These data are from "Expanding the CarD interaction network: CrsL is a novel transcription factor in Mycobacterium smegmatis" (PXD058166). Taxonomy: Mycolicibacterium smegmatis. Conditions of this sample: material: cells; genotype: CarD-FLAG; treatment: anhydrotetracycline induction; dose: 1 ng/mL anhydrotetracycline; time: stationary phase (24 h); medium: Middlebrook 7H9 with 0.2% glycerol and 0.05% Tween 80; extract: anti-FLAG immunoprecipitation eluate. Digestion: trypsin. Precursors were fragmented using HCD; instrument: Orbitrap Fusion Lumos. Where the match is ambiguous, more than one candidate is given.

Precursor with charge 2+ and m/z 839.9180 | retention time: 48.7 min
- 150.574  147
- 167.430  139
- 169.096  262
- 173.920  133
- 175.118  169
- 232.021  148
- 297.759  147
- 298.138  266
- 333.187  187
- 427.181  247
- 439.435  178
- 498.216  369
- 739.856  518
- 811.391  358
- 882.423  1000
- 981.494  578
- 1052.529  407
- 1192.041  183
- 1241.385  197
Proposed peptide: VTPAEEAVADYVTSAR 90%
Modifications: none
Molecular formula: C72H115N19O27
Calculated mass: 1677.8210 Da
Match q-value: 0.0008
From protein: Dihydroorotate dehydrogenase (quinone) (pyrD, A0QZY9)
Residues whose order the peaks leave open: V1-T2, P3-E6, D10-T13, S14-A15
Peak annotations: 169.10 is int(PA), 175.12 is y1, 298.14 is int(PAE), 333.19 is y3, 427.18 is int(PAEE), 498.22 is int(PAEEA), 739.86 is y14(2+), 811.39 is y7, 882.42 is y8, 981.49 is y9, 1052.53 is y10